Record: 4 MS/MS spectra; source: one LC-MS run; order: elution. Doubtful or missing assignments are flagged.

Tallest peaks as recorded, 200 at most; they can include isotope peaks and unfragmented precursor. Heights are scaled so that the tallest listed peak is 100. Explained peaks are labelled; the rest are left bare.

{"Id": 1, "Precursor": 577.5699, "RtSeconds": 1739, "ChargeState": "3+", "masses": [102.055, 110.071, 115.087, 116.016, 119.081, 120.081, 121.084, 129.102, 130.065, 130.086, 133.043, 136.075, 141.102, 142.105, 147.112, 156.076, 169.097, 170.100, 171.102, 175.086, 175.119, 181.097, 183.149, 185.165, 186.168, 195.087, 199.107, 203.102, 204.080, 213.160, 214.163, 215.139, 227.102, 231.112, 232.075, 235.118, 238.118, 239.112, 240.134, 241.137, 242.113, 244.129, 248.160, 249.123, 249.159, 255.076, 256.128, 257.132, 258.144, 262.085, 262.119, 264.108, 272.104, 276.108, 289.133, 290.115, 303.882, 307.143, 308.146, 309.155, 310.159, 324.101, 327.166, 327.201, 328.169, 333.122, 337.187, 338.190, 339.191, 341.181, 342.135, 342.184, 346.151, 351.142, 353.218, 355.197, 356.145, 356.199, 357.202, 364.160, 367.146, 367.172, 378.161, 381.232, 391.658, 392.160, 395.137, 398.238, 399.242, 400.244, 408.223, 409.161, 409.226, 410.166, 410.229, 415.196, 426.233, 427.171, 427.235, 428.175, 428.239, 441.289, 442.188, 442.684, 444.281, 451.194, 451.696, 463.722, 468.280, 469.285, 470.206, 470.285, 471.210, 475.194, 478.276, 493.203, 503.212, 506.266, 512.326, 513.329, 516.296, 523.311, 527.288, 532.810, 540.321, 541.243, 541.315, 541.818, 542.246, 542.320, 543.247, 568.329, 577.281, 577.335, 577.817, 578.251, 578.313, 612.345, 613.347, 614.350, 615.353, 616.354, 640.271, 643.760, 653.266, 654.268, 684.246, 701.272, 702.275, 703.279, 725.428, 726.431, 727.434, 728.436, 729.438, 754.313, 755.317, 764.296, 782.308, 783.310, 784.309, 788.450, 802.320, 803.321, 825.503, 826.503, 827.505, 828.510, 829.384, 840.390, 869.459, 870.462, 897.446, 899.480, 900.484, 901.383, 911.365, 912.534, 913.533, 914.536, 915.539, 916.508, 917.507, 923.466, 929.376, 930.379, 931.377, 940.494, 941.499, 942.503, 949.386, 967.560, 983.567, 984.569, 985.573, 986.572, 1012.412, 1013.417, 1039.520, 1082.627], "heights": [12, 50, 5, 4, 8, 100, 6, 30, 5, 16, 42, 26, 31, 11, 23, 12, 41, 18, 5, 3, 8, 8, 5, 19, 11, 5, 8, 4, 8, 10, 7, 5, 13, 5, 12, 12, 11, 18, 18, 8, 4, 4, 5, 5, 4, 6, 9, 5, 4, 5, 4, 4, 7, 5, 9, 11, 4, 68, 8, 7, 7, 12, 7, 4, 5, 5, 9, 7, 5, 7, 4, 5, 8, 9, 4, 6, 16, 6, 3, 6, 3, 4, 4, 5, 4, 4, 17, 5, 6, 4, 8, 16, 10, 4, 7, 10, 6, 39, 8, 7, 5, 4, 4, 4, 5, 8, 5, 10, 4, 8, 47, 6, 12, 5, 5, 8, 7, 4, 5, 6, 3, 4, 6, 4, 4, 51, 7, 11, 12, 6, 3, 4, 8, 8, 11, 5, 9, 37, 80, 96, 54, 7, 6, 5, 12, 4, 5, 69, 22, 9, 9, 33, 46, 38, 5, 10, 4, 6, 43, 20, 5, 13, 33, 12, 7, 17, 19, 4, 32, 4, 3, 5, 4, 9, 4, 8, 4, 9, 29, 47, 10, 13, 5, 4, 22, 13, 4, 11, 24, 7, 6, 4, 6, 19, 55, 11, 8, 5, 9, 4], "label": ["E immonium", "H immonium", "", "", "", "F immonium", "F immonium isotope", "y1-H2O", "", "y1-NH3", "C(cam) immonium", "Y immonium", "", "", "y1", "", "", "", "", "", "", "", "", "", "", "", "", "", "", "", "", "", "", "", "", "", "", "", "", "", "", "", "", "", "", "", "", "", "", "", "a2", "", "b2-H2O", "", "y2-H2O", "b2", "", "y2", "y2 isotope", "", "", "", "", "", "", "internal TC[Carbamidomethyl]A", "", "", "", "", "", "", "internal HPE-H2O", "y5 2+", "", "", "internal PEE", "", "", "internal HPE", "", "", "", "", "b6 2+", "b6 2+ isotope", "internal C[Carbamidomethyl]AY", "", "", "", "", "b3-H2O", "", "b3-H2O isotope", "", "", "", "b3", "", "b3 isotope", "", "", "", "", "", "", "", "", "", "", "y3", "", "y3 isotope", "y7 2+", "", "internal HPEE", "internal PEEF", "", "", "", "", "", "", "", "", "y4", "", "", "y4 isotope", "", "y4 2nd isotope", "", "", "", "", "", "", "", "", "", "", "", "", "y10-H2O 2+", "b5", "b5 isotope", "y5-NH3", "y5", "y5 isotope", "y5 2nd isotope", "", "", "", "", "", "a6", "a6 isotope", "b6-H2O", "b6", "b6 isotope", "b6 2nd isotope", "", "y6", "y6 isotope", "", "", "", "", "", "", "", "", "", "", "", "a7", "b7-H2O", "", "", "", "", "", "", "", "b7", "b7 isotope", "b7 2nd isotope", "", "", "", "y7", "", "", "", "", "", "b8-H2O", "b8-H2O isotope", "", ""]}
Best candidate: SW[Oxidation]HPEEFTC[Carbamidomethyl]AYC[Carbamidomethyl]K
Match confidence: moderate
Measured neutral mass: 1729.688 Da

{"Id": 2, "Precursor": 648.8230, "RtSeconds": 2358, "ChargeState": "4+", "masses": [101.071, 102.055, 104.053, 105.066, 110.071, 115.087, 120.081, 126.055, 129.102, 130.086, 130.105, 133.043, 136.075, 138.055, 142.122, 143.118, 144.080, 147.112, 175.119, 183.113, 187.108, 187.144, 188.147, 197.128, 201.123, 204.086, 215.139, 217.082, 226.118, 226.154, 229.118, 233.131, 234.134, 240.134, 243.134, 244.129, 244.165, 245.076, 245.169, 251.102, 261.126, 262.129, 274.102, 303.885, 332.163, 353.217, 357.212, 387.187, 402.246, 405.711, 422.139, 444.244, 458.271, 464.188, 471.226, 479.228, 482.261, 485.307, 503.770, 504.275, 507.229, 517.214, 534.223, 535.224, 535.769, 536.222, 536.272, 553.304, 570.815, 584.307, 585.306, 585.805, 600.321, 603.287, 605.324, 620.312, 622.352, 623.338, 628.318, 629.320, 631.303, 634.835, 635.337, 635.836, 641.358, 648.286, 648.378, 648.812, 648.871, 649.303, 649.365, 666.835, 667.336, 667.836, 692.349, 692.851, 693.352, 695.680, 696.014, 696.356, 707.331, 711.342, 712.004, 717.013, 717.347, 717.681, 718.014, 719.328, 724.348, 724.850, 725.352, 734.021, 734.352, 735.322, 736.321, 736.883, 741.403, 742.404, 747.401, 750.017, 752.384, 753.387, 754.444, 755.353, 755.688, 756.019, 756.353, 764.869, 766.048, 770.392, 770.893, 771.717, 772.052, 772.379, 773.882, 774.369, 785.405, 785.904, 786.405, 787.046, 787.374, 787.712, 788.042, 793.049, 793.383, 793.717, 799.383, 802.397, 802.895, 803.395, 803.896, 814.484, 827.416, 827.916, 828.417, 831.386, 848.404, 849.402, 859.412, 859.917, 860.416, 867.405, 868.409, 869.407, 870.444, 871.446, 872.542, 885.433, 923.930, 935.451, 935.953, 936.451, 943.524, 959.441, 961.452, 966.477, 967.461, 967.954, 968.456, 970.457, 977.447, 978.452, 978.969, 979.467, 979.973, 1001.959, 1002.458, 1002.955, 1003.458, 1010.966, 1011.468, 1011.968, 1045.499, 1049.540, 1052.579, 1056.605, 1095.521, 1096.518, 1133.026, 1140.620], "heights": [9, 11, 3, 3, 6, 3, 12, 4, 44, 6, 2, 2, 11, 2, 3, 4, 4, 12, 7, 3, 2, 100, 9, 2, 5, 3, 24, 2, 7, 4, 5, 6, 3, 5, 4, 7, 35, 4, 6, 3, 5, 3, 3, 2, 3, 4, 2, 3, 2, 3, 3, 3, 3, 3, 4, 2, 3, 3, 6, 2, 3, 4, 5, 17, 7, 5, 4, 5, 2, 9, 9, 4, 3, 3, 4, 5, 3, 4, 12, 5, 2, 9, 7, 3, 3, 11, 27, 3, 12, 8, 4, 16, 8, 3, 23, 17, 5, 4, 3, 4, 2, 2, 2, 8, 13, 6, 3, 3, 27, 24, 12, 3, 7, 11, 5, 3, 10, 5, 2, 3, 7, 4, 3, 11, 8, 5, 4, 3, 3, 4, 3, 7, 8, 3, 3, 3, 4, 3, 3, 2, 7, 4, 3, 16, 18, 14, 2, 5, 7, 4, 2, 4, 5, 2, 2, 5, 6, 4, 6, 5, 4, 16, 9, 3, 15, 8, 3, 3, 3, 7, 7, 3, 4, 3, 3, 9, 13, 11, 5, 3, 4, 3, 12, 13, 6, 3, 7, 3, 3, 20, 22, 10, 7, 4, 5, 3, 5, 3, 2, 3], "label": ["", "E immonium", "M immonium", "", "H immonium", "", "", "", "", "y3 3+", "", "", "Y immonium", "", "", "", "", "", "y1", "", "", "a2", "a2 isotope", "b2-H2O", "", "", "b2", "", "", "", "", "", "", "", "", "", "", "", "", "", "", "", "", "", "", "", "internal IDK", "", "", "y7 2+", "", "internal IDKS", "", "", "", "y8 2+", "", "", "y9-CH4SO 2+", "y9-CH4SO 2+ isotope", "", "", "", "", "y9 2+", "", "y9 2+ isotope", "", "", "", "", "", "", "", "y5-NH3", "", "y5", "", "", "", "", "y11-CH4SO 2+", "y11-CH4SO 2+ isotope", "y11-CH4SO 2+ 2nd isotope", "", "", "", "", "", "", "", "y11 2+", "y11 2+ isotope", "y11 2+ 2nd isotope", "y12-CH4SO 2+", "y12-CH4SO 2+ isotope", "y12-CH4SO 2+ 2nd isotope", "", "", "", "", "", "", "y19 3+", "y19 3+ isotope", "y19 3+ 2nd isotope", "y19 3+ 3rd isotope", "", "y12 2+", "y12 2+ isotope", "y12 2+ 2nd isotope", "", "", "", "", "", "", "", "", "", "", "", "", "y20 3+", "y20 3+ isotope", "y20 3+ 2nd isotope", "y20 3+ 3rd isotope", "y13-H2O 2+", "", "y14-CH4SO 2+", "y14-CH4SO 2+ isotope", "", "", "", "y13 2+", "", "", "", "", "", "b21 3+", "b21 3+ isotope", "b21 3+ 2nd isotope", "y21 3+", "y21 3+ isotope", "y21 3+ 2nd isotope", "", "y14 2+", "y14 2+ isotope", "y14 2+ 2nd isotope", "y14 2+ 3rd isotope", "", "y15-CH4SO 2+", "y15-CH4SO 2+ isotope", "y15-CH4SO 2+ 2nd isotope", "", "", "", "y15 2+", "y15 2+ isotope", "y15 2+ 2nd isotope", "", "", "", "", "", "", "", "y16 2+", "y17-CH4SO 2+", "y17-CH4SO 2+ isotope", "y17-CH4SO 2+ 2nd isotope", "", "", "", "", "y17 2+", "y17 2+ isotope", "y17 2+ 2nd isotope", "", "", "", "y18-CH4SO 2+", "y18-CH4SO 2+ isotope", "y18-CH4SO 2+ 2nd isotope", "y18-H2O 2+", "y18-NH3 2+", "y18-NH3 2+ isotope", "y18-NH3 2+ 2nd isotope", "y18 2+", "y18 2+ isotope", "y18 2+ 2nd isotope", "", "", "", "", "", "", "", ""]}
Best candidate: TIIDKSSENGVDYVIM[Oxidation]GMPHRGR as its M+1 isotope
Match confidence: strong
Other candidates: TIIDKSSENGVDYVIMGM[Oxidation]PHRGR as its M+1 isotope - very weak
Localization is not certain.
Modified residues: oxidation on M16 | Theoretical neutral mass: 2590.2632 Da | Bond coverage: 18 of 22 | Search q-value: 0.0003 | Measured neutral mass: 2591.263 Da (M+1 peak) | Stretches of unproven order: T1-I2, Y13-V14, G17-M18, P19-H20

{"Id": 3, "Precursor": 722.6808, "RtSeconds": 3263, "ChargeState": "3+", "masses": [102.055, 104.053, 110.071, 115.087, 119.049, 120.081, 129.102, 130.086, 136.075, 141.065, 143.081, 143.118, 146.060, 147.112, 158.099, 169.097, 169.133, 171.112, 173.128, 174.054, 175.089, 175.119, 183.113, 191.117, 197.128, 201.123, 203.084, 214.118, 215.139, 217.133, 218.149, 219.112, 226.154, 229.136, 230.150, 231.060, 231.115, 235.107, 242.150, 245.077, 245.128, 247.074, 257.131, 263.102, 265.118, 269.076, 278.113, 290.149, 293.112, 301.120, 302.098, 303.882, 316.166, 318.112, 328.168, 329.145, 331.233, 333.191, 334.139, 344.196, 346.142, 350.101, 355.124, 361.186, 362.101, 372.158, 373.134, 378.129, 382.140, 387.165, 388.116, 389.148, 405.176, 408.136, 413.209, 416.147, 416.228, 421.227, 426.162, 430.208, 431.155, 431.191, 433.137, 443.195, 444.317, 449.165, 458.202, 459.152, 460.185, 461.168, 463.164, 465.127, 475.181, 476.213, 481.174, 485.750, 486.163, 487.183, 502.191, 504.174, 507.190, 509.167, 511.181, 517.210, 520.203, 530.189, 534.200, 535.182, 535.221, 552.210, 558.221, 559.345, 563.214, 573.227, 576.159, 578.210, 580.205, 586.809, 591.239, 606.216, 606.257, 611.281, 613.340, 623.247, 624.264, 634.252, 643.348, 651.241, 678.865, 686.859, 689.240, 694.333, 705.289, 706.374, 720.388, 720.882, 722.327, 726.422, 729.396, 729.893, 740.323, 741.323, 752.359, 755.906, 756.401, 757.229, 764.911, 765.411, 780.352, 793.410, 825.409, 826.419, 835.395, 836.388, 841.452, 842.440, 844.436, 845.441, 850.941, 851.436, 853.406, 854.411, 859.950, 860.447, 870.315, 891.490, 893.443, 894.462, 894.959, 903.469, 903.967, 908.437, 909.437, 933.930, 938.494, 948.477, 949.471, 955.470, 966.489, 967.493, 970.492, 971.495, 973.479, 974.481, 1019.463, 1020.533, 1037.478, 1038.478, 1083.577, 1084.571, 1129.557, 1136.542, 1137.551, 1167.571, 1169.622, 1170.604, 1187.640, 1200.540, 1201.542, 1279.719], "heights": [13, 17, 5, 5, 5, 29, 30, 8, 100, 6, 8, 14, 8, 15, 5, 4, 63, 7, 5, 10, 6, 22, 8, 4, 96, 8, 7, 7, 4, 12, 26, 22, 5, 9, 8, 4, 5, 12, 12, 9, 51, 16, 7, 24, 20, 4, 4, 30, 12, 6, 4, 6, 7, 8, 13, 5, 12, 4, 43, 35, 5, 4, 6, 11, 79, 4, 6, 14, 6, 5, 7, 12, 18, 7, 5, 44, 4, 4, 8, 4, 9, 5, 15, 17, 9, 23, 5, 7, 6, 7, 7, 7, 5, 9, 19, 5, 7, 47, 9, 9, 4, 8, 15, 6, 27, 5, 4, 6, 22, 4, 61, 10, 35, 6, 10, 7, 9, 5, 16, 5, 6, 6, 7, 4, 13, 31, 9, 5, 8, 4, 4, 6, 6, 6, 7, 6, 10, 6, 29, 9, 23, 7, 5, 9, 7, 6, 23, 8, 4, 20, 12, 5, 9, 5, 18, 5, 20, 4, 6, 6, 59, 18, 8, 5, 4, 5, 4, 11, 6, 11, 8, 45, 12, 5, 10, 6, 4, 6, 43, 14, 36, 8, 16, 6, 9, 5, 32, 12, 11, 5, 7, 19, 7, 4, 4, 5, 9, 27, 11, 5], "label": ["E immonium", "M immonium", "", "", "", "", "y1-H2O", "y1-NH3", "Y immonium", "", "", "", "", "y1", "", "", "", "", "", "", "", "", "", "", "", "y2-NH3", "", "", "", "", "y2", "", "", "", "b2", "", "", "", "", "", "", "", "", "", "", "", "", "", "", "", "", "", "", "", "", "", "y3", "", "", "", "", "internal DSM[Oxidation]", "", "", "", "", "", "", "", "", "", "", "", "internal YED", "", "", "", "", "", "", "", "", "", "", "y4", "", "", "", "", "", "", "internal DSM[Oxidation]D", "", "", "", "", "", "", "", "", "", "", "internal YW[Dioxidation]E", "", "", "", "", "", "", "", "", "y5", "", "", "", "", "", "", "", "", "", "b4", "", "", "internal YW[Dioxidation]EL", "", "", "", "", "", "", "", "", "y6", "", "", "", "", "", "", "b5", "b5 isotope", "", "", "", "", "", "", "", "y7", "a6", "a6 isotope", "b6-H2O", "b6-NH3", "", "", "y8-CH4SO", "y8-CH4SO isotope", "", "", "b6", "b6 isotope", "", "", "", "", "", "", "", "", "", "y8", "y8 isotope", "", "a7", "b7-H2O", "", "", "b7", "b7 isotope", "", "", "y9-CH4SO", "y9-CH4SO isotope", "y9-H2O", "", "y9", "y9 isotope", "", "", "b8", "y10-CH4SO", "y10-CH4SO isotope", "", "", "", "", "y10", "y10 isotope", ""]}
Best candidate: TKYW[Dioxidation]ELIYEDSM[Oxidation]DLIAK
Match confidence: strong
Modified residues: dioxidation on W4 and oxidation on M12 | Theoretical neutral mass: 2165.0238 Da | Bond coverage: 14 of 16 | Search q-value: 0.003 | Measured neutral mass: 2165.021 Da | Stretches of unproven order: T1-K2, Y3-W4

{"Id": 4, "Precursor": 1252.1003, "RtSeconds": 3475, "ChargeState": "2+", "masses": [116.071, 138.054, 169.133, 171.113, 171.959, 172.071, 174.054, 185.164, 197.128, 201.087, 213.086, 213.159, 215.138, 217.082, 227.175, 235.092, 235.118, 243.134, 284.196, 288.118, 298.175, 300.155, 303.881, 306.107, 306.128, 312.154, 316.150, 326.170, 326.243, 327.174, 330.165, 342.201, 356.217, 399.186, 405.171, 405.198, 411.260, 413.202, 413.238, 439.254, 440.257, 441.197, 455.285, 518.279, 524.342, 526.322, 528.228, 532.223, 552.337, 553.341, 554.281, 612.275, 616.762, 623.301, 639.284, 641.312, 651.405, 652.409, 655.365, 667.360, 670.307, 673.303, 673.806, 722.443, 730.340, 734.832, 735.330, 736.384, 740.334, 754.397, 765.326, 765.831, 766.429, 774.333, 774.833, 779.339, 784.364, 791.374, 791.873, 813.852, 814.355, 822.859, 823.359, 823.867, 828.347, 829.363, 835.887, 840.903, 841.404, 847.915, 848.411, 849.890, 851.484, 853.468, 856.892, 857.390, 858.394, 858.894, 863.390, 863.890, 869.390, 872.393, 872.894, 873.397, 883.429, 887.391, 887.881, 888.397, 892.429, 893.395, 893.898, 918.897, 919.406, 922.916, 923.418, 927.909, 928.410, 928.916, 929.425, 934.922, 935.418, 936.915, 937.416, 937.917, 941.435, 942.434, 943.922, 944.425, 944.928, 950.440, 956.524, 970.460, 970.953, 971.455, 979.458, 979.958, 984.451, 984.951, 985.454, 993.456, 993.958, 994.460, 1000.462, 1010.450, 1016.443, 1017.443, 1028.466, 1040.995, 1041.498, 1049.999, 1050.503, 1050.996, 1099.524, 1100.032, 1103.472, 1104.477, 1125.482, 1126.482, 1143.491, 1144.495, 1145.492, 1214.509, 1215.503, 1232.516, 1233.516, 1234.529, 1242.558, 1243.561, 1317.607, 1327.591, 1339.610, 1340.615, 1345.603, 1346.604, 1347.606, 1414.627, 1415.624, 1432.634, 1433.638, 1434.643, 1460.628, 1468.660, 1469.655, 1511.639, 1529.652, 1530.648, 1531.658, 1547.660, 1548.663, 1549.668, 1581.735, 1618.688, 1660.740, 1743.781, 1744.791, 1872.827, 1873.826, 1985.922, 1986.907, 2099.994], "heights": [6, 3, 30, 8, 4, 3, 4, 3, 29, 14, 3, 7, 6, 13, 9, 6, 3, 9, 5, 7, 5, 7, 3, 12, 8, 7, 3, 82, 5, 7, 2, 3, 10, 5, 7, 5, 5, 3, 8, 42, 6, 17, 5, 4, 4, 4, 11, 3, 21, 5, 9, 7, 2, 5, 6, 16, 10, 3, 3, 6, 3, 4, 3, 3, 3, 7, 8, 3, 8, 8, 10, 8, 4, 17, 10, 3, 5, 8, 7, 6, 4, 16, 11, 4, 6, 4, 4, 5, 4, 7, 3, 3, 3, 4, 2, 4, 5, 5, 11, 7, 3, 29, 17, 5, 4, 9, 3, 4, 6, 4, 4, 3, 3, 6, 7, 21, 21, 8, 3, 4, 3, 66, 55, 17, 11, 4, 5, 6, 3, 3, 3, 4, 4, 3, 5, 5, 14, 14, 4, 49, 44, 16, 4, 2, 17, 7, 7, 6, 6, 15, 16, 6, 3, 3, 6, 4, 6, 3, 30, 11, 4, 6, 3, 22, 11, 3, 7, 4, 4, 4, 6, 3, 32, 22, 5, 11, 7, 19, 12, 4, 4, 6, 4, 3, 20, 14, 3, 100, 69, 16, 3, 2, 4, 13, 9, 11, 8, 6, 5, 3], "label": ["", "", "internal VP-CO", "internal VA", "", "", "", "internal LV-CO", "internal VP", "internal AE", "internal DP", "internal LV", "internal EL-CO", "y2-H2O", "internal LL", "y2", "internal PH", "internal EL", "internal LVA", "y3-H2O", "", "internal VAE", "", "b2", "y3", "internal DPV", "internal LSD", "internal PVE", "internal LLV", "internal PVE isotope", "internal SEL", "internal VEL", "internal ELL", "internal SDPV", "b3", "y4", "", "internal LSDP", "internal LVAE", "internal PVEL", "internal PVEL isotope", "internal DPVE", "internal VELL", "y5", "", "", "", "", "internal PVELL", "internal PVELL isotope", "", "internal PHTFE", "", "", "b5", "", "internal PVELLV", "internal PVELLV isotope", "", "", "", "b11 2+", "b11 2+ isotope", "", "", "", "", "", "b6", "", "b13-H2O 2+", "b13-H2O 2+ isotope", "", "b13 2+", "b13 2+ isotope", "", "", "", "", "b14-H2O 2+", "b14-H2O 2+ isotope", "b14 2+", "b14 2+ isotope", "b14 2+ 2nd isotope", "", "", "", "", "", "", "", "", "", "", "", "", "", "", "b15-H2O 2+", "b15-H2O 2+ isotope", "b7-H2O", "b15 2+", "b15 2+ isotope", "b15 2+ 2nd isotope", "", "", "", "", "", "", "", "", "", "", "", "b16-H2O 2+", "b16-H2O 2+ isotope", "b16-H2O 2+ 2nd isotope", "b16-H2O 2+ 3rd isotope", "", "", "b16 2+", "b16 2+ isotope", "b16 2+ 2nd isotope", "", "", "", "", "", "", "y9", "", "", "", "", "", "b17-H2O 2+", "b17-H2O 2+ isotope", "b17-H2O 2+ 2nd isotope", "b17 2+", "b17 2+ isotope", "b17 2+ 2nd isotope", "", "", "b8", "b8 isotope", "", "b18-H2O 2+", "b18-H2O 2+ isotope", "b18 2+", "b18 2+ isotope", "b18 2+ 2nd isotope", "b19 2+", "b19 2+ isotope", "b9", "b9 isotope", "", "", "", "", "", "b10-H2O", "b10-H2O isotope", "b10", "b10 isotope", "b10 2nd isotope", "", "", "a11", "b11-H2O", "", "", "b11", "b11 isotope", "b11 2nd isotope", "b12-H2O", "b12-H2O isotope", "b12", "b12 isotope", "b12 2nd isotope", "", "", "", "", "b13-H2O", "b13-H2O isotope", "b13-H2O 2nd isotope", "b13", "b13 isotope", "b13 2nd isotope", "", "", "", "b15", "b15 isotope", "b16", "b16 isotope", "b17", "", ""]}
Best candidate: SW[Dioxidation]VPHTFESELSDPVELLVAES
Match confidence: strong
Modified residues: dioxidation on W2 | Theoretical neutral mass: 2502.1802 Da | Bond coverage: 17 of 21 | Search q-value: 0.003 | Measured neutral mass: 2502.186 Da | Stretches of unproven order: S1-W2, P4-H5, F7-E8, E21-S22

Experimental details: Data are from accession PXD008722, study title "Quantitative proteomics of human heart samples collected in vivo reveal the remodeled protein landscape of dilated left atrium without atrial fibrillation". Sample from Homo sapiens. Deep label-free proteomics of cardiac biopsies taken during mitral valve surgery from patients with mitral valve regurgitation and dilated left atrium but no atrial fibrillation, comparing right atrium, left atrium and left ventricle. These runs cover only right atrial biopsies from three individuals, each pre-fractionated into 12 high-pH fractions. Sample details: material: right atrium biopsy; clinical group: mitral valve regurgitation; fraction: 2. Protease used: trypsin. Mass spectrometer: Q Exactive. Fragmentation method: HCD.